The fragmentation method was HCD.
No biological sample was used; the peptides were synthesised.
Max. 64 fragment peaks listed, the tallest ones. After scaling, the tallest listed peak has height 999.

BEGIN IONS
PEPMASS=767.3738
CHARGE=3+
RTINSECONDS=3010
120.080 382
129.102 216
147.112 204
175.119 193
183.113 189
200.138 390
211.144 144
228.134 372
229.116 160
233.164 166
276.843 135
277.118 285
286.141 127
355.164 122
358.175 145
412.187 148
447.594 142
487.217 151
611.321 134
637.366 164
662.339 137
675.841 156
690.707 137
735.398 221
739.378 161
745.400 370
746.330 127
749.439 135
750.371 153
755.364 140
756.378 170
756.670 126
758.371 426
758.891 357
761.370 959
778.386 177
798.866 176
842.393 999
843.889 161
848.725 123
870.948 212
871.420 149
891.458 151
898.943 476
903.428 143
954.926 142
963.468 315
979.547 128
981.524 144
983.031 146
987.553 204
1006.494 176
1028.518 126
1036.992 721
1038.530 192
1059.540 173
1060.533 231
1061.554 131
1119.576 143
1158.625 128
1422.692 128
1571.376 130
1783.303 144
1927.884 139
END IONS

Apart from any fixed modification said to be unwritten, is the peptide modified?
None to report.

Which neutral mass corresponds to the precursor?
2299.100 Da, found by subtracting 1.00728 from the m/z and multiplying the difference by 3.

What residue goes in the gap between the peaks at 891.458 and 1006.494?
The residue matching the gap of 115.036 is aspartate (D), residue mass 115.027.

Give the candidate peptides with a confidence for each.
QVFEISSGEGFLDMIDKEQK - very strong, 99%

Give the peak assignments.
120.080,immonium F
129.102,y1-18
147.112,y1
200.138,a2
228.134,b2
229.116,LD internal
277.118,FE internal
358.175,b3-17
487.217,b4-17
662.339,y11^2+
755.364,y13^2+
761.370,precursor-18^3+
798.866,y14^2+
842.393,y15^2+
891.458,y7
898.943,y16^2+
963.468,y17^2+
1006.494,y8
1036.992,y18^2+
1119.576,y9